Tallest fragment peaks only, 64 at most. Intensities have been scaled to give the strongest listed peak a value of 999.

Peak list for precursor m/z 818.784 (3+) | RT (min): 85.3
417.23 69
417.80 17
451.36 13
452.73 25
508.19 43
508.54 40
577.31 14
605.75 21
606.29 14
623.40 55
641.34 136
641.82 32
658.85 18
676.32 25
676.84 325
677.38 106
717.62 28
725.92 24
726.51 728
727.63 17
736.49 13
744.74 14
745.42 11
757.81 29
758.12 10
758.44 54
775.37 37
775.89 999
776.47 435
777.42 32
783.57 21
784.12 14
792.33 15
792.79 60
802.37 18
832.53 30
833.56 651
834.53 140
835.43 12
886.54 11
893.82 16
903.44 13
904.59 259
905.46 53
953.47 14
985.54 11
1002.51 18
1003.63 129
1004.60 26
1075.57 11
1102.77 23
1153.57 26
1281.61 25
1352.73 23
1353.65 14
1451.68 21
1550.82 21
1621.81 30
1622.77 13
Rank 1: (tmtpro)-EDINYDVGAAVVAPLN(deam)GK(tmtpro) (very high)
Theoretical neutral mass: 2453.3299 Da
Matched intensity: 85%
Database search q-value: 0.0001
Protein: Peptidase (KY5_7578c, A0A291QM55)
Residues: 188-205
Taxon: Streptomyces formicae
Measured neutral mass: 2453.330 Da
Residues the ladder does not order: E1-N4, Y5-V7, G8-A9, N16-G17
What each peak is: {"417.23": "y5²⁺", "451.36": "y1", "452.73": "y6²⁺", "623.40": "y3", "641.34": "b9²⁺", "676.84": "b10²⁺", "717.62": "b11-H2O²⁺", "726.51": "b11²⁺", "736.49": "y4", "775.89": "b12²⁺", "776.47": "b4", "777.42": "b4+i", "833.56": "y5", "834.53": "y5+i", "904.59": "y6", "905.46": "y6+i", "1003.63": "y7", "1004.60": "y7+i", "1102.77": "y8", "1153.57": "b7", "1281.61": "b9", "1352.73": "b10", "1353.65": "b10+i", "1451.68": "b11", "1550.82": "b12", "1621.81": "b13", "1622.77": "b13+i"}

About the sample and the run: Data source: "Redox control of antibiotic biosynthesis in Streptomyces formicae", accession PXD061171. Sample: Streptomyces formicae. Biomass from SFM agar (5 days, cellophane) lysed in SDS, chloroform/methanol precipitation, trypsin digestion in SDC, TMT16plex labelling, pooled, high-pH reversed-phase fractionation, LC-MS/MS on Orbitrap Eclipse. Sample details: material: whole-cell biomass; medium: SFM agar; time: 5 days growth. Protein cleavage by trypsin. Spectra from Orbitrap Eclipse, fragmentation method CID. The fragment scans are low resolution (about ±0.5 m/z).